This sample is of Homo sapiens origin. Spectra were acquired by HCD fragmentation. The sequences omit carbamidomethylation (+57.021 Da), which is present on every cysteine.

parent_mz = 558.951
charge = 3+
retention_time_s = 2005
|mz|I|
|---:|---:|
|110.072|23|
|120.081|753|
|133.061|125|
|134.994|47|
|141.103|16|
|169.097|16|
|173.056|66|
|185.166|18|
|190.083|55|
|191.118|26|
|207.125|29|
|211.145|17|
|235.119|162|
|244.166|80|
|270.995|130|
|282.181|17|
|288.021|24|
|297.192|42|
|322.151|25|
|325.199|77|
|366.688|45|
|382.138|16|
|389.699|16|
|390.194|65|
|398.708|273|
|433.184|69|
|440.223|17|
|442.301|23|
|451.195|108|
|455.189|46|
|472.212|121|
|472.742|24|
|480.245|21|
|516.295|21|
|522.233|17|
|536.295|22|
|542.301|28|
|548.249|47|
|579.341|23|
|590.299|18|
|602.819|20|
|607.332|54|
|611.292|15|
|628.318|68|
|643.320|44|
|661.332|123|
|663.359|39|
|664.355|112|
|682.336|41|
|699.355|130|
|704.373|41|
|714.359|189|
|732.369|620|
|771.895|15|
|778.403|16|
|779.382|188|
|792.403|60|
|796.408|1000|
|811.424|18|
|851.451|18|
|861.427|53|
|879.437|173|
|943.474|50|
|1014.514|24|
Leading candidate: PHSEPLAFPARPGGAGN
Confidence in the match: confident
Theoretical neutral mass: 1673.8274 Da
Intensity explained: 84%
From protein: Heat shock protein beta-7 (HSPB7, Q9UBY9)
Location: 58-74
Taxon: Homo sapiens
Measured neutral mass: 1673.831 Da
Peak identities: 133.061 y1+ +N, 190.083 y2+ +G, 472.212 y6+, 628.318 y7+ +R, 699.355 y8+ +A, 796.408 y9+ +P, 398.708 y9++, 943.474 y10+ +F, 1014.514 y11+ +A, 235.119 b2+ +PH, 322.151 b3+ +S, 451.195 b4+ +E, 548.249 b5+ +P, 661.332 b6+ +L, 732.369 b7+ +A, 366.688 b7++, 879.437 b8+ +F, 440.223 b8++, 771.895 b16++, 173.056 y2-NH3+, 455.189 y6-NH3+, 611.292 y7-NH3+, 779.382 y9-NH3+, 390.194 y9-NH3++, 433.184 b4-H2O+, 643.320 b6-H2O+, 714.359 b7-H2O+, 861.427 b8-H2O+, 207.125 a2+, 704.373 a7+, 141.103 internal-PA-CO, 169.097 internal-PA, 211.145 internal-PL, 282.181 internal-PLA, 325.199 internal-PAR, 536.295 internal-PARPGG, 110.072 immonium H, 120.081 immonium F